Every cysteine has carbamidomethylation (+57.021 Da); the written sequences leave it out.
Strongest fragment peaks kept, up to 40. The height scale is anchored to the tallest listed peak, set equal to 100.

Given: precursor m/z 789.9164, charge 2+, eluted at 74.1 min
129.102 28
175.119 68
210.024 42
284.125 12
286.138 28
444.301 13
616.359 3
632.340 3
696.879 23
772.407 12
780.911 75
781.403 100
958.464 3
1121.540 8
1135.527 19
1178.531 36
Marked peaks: 175.119 y1, 444.301 y3, 616.359 y5, 696.879 y12(2+), 286.138 b3, 632.340 b6, 1135.527 b11, 780.911 precursor-18(2+), 781.403 precursor-17(2+)
Candidate peptides:
1. GEVAKFTTEGDLRR [90%]
PTMs: none
Intensity explained: 70%
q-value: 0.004
From protein: Small ribosomal subunit protein uS13 (rpsM, Q88QL3)
Protein's organism: Pseudomonas putida
Precursor neutral mass: 1577.818 Da
Order not shown by the fragments: G1-E2, A4-F6, T7-E9, G10-D11, L12-R13

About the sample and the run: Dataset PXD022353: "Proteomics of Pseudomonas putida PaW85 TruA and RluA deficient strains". The material is from Pseudomonas putida KT2440. Recorded for this sample: strain: PaW85 (KT2440 isogenic); material: whole cells; genotype: truA deletion; medium: M9 glucose + casamino acids; time: mid-log phase. Cleaved with trypsin. The peptides were measured on LTQ Orbitrap XL.